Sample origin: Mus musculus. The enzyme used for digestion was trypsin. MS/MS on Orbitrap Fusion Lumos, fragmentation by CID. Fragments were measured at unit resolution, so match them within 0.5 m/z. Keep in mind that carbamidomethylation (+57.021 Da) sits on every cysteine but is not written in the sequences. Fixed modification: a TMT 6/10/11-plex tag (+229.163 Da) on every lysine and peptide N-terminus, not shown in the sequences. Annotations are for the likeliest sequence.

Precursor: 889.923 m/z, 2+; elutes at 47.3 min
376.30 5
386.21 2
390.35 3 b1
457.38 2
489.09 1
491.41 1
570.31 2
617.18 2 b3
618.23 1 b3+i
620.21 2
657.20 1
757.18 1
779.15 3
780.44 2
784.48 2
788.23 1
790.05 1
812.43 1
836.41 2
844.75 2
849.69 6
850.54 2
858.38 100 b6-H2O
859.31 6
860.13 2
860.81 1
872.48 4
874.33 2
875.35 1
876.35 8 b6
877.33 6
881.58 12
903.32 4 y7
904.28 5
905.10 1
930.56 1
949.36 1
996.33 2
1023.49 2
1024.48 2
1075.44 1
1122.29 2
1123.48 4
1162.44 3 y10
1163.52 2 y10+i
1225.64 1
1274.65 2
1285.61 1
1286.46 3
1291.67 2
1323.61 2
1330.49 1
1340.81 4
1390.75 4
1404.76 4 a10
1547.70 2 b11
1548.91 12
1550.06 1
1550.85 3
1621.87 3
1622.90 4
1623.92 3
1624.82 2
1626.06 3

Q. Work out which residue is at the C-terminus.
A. It is arginine (R).

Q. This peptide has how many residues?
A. Residues: 13.

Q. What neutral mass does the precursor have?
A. With 1.00728 as the proton mass, (m/z − 1.00728) × 2 = 1777.831 Da.

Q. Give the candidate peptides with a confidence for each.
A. CVQSGDFVYFDGR
Est. probability: 0.99
Competing matches: nothing close